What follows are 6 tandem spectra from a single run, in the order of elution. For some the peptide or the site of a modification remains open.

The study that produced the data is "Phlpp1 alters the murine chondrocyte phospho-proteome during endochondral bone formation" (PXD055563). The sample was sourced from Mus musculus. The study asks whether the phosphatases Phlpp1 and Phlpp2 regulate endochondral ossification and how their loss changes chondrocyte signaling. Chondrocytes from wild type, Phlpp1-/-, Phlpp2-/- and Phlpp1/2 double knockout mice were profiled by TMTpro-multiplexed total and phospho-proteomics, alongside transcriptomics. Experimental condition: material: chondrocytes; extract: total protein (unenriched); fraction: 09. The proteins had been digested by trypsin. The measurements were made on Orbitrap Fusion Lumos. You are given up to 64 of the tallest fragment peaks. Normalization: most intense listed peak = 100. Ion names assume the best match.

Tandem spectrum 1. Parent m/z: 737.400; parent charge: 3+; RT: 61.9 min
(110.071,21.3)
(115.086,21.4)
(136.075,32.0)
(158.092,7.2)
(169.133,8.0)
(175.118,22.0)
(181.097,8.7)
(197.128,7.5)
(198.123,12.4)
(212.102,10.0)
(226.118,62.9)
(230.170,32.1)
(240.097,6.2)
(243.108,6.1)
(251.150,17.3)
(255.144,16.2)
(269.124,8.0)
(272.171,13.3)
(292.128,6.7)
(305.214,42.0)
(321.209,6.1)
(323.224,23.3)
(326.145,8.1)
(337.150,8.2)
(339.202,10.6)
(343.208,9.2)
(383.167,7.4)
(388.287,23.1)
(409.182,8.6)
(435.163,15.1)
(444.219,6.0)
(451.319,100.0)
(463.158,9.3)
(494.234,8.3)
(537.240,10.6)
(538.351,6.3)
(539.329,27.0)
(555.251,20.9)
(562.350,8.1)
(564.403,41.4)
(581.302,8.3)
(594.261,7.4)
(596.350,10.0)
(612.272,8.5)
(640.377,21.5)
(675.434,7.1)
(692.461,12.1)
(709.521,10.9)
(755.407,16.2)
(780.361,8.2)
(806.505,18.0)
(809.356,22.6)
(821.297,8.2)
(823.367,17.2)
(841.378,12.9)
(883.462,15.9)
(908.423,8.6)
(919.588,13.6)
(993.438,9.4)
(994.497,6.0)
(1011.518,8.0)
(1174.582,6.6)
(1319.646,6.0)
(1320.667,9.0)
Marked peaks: 451.319 y1 +K[TMTpro], 564.403 y2 +L, 692.461 y3 +Q, 806.505 y4 +N, 919.588 y5 +L, 555.251 b8, 612.272 b9 +G, 841.378 b11 +TQ, 675.434 y3-NH3, 212.102 b3-H2O, 269.124 b4-H2O, 537.240 b8-H2O, 594.261 b9-H2O, 823.367 b11-H2O, 226.118 int(AGP), 326.145 int(PGGGG), 339.202 int(PQL), 581.302 int(PQLNQ), 305.214 cleaved tag
Potential peptides:
1. ASAGPGGGGTQPQPQLNQLK[TMTpro] [90%]
Monoisotopic mass: 2209.1776 Da
Species: Mus musculus
Neutral mass: 2209.178 Da

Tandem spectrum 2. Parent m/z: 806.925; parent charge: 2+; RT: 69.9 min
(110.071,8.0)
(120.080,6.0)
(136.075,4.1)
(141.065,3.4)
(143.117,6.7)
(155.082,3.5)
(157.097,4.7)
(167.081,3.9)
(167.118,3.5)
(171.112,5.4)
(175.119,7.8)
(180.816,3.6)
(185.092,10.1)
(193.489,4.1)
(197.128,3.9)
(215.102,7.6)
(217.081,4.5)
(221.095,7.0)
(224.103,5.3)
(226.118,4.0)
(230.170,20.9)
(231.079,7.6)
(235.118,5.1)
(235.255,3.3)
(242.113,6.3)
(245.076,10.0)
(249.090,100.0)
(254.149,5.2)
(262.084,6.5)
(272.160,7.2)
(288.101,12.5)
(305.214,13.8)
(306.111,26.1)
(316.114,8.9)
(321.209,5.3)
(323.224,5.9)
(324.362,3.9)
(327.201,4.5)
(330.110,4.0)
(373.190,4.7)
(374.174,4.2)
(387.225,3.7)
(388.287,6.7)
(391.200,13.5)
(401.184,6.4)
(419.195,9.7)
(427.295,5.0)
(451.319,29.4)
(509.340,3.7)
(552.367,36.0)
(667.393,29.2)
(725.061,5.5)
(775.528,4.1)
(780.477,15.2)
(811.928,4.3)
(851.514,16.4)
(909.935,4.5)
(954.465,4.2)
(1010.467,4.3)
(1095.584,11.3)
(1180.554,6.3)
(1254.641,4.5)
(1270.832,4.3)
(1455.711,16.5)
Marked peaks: 451.319 y1 +K[TMTpro], 552.367 y2 +T, 667.393 y3 +D, 780.477 y4 +I, 851.514 y5 +A, 1095.584 y7 +DE, 249.090 b2 +M[Oxidation]T, 306.111 b3 +G, 419.195 b4 +L, 185.092 b2-CH4SO, 231.079 b2-H2O, 242.113 b3-CH4SO, 288.101 b3-H2O, 401.184 b4-H2O, 221.095 a2, 391.200 a4, 143.117 int(GL-CO), 171.112 int(GL), 215.102 int(VD), 217.081 int(DT), 245.076 int(DE), 254.149 int(TGL-H2O), 272.160 int(TGL), 316.114 int(DEA), 305.214 cleaved tag
Potential peptides:
1. M[Oxidation]TGLVDEAIDTK[TMTpro] [99%]
Monoisotopic mass: 1611.8350 Da
Species: Mus musculus
Neutral mass: 1611.835 Da

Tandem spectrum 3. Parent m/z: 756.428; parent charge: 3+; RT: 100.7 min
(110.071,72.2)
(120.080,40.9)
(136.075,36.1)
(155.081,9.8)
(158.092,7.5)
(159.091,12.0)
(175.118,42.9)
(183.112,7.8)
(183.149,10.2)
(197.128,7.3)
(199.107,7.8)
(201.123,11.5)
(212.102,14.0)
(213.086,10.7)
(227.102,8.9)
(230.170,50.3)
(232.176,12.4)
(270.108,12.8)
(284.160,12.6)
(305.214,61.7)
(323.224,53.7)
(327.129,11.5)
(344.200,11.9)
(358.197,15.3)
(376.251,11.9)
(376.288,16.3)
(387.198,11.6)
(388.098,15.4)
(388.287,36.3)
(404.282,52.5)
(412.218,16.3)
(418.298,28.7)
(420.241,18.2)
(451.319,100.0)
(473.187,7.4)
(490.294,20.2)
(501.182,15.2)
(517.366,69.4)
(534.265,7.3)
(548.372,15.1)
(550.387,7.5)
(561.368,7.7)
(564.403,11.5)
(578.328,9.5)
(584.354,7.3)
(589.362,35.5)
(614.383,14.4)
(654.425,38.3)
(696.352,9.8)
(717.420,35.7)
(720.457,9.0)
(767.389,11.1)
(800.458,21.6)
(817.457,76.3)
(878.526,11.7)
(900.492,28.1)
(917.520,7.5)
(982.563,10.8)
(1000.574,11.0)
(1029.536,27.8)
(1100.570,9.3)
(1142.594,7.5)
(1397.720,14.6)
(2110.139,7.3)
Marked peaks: 175.118 y1 +R, 387.198 y3 +PD, 534.265 y4 +F, 817.457 y7 +GLI, 1029.536 y9 +PD, 1100.570 y10 +A, 420.241 b1 +[TMTpro]-D, 584.354 b4²⁺ +K[TMTpro]W[Oxidation]L, 158.092 y1-NH3, 1397.720 y12-H2O, 120.080 immonium F, 159.091 immonium W, 305.214 cleaved tag
Potential peptides:
1. [TMTpro]-DK[TMTpro]W[Oxidation]LAPDGLIFPDR [75%]
Neutral mass: 2266.262 Da

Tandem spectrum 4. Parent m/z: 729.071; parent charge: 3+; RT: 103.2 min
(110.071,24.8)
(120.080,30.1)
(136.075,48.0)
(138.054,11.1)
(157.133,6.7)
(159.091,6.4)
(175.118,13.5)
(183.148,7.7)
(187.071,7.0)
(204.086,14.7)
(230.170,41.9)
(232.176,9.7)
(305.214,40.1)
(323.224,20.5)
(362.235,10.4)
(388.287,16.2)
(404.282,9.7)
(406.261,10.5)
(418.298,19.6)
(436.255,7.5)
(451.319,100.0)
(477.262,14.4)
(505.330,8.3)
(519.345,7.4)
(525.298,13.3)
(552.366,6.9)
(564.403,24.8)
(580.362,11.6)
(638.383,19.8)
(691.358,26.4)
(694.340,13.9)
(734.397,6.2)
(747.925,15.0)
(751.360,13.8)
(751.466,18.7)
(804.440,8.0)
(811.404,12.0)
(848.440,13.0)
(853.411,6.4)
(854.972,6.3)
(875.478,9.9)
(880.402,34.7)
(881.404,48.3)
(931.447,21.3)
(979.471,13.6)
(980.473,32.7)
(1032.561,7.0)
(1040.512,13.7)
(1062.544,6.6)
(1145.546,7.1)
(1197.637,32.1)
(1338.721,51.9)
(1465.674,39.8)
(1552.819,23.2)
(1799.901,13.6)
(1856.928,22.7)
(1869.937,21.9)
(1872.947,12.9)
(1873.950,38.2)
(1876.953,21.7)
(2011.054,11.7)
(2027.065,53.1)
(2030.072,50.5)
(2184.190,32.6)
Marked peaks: 451.319 y1 +K[TMTpro], 564.403 y2 +L, 1197.637 y8, 747.925 y11²⁺ +LAL, 854.972 y13²⁺ +VD, 362.235 b1 +[TMTpro]-G, 477.262 b2 +D, 691.358 b4 +VD, 804.440 b5 +L, 875.478 b6 +A, 305.214 cleaved tag
Potential peptides:
1. [TMTpro]-GDVDLALPNVEGDLK[TMTpro] with a sodium ion in place of a proton (+21.982 Da) (unlocalised) [90%]
Species: Mus musculus
Neutral mass: 2184.191 Da

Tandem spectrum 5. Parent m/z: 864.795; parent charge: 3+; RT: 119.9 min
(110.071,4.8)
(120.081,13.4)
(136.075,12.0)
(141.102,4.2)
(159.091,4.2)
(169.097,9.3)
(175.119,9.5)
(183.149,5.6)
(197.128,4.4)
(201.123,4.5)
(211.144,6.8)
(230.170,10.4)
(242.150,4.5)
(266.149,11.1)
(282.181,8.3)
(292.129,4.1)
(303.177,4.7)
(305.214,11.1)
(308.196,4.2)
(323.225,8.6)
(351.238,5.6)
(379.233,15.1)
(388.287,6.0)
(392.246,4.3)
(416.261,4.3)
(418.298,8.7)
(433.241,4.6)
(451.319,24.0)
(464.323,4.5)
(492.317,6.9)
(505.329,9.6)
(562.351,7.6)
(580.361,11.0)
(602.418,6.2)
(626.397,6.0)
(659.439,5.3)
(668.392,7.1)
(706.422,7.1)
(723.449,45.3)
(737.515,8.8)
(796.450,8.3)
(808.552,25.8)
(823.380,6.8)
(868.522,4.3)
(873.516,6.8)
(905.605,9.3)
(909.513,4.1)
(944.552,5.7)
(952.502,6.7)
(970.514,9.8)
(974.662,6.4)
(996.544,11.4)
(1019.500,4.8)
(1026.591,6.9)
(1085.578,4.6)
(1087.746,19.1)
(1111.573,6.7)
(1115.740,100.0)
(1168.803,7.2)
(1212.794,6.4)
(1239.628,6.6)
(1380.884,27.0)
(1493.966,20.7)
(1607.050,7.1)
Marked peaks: 451.319 y1 +K[TMTpro], 580.361 y2 +E, 392.246 b1 +[TMTpro]-S, 505.329 b2 +I, 668.392 b3 +Y, 796.450 b4 +Q, 970.514 b6 +SS, 562.351 y2-H2O, 952.502 b6-H2O, 120.081 immonium F, 136.075 immonium Y, 305.214 cleaved tag
Potential peptides:
1. [TMTpro]-SIYQSSPLFGMYFSVEK[TMTpro] picked at isotope +1 [90%]
Monoisotopic mass: 2590.3638 Da
Species: Mus musculus
Neutral mass: 2591.363 Da (M+1 peak)

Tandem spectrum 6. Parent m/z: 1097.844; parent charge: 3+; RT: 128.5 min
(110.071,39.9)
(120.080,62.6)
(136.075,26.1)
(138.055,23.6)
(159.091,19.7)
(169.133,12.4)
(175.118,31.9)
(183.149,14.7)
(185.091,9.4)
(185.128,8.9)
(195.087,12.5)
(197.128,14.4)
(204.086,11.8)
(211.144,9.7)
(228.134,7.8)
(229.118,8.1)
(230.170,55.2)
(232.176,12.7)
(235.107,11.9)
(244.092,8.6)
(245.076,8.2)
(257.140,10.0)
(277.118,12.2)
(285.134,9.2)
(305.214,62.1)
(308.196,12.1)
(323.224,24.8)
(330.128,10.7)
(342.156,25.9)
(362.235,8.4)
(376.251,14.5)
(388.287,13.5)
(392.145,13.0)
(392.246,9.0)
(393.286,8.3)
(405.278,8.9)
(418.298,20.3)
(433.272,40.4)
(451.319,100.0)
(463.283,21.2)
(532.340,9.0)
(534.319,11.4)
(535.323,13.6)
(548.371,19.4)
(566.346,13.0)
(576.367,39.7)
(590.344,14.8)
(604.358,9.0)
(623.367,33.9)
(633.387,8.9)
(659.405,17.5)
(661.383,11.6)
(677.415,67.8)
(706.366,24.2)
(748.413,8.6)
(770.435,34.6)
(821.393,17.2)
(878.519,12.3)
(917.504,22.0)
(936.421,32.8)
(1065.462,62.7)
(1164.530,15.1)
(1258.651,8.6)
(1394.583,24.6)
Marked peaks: 451.319 y1 +K[TMTpro], 566.346 y2 +D, 623.367 y3 +G, 770.435 y4 +F, 917.504 y5 +F, 1258.651 y8 +FGH, 433.272 b1 +[TMTpro]-Q, 534.319 b2 +T, 706.366 b4 +GD, 821.393 b5 +D, 936.421 b6 +D, 1065.462 b7 +E, 1164.530 b8 +V, 1394.583 b10 +DD, 405.278 a1, 195.087 int(GH), 229.118 int(EV), 245.076 int(DE), 257.140 int(HF-CO), 277.118 int(FE), 285.134 int(HF), 330.128 int(VDD), 342.156 int(FGH), 392.145 int(DFE), 110.071 immonium H, 120.080 immonium F, 305.214 cleaved tag, 535.323 b2+i
Potential peptides:
1. [TMTpro]-QTGDDDEVDDFEDFVFGHFFGDK[TMTpro] picked at isotope +2 [99%]
Monoisotopic mass: 3288.5021 Da
Species: Mus musculus
Neutral mass: 3290.510 Da (M+2 peak)